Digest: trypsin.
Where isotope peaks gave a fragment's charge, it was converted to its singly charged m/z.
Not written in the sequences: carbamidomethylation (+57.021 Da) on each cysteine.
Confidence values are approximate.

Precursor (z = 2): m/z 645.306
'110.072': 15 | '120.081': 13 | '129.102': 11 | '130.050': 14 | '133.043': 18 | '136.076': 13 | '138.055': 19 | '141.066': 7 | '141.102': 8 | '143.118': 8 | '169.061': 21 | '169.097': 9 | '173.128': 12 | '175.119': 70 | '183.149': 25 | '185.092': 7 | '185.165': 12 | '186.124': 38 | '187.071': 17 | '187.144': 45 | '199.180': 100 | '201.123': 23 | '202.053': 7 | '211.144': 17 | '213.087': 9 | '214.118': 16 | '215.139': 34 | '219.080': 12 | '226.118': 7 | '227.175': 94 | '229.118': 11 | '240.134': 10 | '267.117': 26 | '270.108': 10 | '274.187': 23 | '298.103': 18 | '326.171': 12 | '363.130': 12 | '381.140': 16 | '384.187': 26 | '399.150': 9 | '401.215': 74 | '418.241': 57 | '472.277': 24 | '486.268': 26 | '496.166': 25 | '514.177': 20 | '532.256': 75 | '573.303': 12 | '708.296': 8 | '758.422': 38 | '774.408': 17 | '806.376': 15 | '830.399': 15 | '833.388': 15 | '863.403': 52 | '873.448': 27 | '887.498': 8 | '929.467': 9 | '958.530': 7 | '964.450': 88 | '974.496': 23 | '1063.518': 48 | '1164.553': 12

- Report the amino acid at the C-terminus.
  Arginine, i.e. R.

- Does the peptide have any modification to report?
  None to report.

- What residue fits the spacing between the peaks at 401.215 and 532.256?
  A gap of 131.041 fits methionine (M), residue mass 131.040.

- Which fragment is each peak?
  y1 +R at 175.119, y3 +PE at 401.215, y4 +M at 532.256, y6 +LL at 758.422, y7 +D at 873.448, y8 +T at 974.496, b2 +EG at 187.071, y3-NH3 at 384.187, b2-H2O at 169.061, b3-H2O at 298.103, b4-H2O at 399.150, b5-H2O at 514.177

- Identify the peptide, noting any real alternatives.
  - EGETDLLMPER (0.99)